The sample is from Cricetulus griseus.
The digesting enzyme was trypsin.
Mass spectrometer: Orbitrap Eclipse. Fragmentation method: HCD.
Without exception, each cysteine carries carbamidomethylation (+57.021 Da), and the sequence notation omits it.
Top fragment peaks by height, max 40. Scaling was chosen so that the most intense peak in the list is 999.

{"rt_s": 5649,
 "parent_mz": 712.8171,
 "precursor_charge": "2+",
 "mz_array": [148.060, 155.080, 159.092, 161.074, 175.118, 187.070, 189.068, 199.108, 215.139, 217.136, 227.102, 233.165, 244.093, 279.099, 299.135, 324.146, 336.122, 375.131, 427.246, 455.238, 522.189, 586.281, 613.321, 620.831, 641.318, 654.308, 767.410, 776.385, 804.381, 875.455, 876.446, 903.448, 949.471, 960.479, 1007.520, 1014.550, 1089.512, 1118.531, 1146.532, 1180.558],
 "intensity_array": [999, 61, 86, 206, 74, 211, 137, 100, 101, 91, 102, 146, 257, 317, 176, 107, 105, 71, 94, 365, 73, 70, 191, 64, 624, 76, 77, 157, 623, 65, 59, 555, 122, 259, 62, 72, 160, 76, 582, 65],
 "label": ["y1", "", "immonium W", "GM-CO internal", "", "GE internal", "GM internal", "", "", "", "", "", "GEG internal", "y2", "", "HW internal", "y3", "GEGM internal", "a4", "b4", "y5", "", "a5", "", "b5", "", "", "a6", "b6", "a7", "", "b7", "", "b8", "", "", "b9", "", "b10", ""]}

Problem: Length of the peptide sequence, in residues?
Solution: 12 residues long.

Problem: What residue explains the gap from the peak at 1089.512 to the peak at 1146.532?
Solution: The step is 57.020; glycine (G) has residue mass 57.021 and matches it.

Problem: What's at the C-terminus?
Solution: That is glutamate (E).

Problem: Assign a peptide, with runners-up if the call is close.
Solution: AFVHWYVGEGME
Certainty: 99%
Competing matches: none in contention

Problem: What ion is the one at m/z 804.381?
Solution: The peak at m/z 804.381 is assigned to b6, which represents the first 6 residues (AFVHWY), charge 1+.